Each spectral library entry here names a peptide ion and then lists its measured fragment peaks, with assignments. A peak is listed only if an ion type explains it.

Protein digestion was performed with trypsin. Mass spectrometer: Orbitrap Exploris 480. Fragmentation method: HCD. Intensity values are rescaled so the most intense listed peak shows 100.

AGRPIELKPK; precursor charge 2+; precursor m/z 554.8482
129.103 42 y_1-18
130.087 7 y_1-17
147.114 12 y_1
226.157 12 y_2-18
244.167 70 y_2
285.169 10 b_3
481.801 10 b_9^2
624.350 18 b_6
709.435 5 a_7
737.434 16 b_7
824.533 6 y_7
865.532 100 b_8
Estimated confidence: confident, 99%

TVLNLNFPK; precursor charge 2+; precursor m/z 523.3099
120.082 2 imm(F)
129.103 8 y_1-18
130.088 1 y_1-17
147.114 2 y_1
173.130 100 a_2
200.142 3 internal LN-28
201.125 33 b_2
226.157 1 y_2-18
228.136 9 internal LN
244.167 14 y_2
245.130 2 internal FP
262.120 1 internal NF
341.219 2 internal LNL
342.181 2 internal NLN
375.204 1 internal LNF
391.237 10 y_3
455.267 4 internal LNLN
488.254 2 y_4-17
489.250 5 internal NLNF
505.279 8 y_4
618.362 9 y_5
715.385 3 y_6-17
732.408 23 y_6
828.469 5 y_7-17
845.494 59 y_7
944.567 2 y_8
Estimated confidence: confident, 99%

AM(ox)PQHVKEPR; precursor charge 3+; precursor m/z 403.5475
104.053 26 imm(M)
110.072 37 imm(H)
175.120 98 y_1
272.173 51 y_2
330.856 11 y_8^3
383.225 21 y_6^2
401.211 7 y_3
438.741 13 y_7-17^2
495.781 100 y_8^2
529.311 20 y_4
628.376 16 y_5
719.389 12 internal PQHVKE
765.434 39 y_6
Estimated confidence: confident, 99%